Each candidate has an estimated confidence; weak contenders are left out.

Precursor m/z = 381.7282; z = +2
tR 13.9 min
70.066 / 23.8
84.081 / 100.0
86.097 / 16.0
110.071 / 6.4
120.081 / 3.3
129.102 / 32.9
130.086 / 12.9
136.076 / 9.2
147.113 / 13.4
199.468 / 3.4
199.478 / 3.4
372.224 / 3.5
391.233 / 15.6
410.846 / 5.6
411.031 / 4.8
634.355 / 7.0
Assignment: KATAPFK - 95%
PTMs: none; Molecular formula: C36H59N9O9; Calculated mass: 761.4436 Da; Precursor mass error: -2.3 ppm; Matched intensity: 81%; Protein match: Myeloid cell nuclear differentiation antigen (MNDA, P41218); Residues: 218-224; Species: Homo sapiens; Measured neutral mass: 761.442 Da; Order taken from the database: A2-A4, P5-F6
Assignments: [(70.066, "imm P"), (84.081, "imm K-17"), (120.081, "imm F"), (129.102, "y(1)-18"), (130.086, "y(1)-17"), (147.113, "y(1)"), (372.224, "b(4)"), (391.233, "y(3)"), (634.355, "y(6)")]

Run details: The sample material stems from Homo sapiens. Experimental condition: material: neutrophil extracellular trap proteins (nuclease-released); treatment: PMA (phorbol 12-myristate 13-acetate); dose: 50 nM; time: 4 h stimulation; medium: RPMI 1640 with 2% human AB serum. Digestion: trypsin. The measurements were made on Q Exactive.